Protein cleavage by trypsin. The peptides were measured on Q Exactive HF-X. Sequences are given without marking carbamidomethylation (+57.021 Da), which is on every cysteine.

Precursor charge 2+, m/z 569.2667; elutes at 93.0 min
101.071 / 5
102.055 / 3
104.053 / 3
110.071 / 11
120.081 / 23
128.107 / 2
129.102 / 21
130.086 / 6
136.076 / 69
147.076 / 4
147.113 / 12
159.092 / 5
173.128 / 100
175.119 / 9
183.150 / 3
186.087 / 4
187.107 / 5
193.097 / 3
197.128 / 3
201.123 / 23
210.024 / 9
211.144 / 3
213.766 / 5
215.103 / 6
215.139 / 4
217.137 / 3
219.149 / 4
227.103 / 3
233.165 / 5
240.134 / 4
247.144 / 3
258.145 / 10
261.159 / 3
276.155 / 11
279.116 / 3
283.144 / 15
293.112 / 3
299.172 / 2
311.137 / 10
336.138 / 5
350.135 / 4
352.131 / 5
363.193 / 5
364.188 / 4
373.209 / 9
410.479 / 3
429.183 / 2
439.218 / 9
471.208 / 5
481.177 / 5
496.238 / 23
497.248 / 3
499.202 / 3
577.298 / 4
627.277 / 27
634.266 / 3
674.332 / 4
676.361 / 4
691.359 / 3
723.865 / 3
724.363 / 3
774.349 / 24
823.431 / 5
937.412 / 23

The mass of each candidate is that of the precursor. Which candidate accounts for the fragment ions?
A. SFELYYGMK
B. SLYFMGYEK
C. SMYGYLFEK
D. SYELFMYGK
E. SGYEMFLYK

It's B: SLYFMGYEK. Compare the matched b and y ions: 1 for A, 9 for B, 2 for C, 1 for D and 2 for E.

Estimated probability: 99%
Identified fragments: 147.113 y1, 276.155 y2, 439.218 y3, 496.238 y4, 627.277 y5, 774.349 y6, 937.412 y7, 201.123 b2, 364.188 b3, 129.102 y1-H2O, 130.086 y1-NH3, 258.145 y2-H2O, 173.128 a2, 279.116 int(FM), 283.144 int(YF-CO), 293.112 int(YE), 311.137 int(YF), 336.138 int(FMG), 350.135 int(GYE), 352.131 int(MGY), 481.177 int(MGYE), 499.202 int(YFMG), 102.055 Imm-E, 104.053 Imm-M, 120.081 Imm-F, 136.076 Imm-Y